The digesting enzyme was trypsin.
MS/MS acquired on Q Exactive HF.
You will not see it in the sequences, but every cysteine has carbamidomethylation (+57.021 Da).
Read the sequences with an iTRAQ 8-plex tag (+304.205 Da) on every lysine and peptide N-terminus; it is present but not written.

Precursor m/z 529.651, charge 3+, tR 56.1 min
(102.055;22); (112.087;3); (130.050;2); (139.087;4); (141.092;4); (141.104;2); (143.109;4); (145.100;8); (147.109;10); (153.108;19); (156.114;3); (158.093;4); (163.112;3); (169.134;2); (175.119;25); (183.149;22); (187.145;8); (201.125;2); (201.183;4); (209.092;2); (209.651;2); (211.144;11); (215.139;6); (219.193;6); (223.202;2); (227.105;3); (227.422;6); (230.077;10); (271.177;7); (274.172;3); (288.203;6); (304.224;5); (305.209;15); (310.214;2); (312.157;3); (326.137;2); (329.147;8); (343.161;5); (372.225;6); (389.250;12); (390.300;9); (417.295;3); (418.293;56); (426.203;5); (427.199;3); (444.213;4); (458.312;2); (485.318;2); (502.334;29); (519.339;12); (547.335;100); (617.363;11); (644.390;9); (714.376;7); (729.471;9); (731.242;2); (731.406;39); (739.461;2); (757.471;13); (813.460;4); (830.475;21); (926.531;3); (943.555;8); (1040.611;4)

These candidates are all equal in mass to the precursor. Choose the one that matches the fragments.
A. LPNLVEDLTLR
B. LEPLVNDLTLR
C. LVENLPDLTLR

The answer is B, LEPLVNDLTLR. The counts of b and y ions that match are 6 for A, 13 for B and 6 for C.

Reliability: 0.99
Matched peaks:
- 547.335: b2
- 418.293: b1
- 731.406: y6
- 502.334: y4
- 175.119: y1
- 183.149: int PL-CO
- 102.055: imm E
- 830.475: y7
- 757.471: b4
- 519.339: a2
- 389.250: y3
- 617.363: y5
- 211.144: int PL
- 230.077: int ND
- 390.300: a1
- 644.390: b3
- 329.147: int VND
- 943.555: y8
- 187.145: int LT-CO
- 271.177: y2-NH3
- 714.376: y6-NH3
- 215.139: int LT
- 288.203: y2
- 372.225: y3-NH3
- 343.161: int NDL
- 158.093: y1-NH3
- 1040.611: y9
- 112.087: imm R-NH3
- 926.531: y8-NH3
- 739.461: b4-H2O
- 310.214: int PLV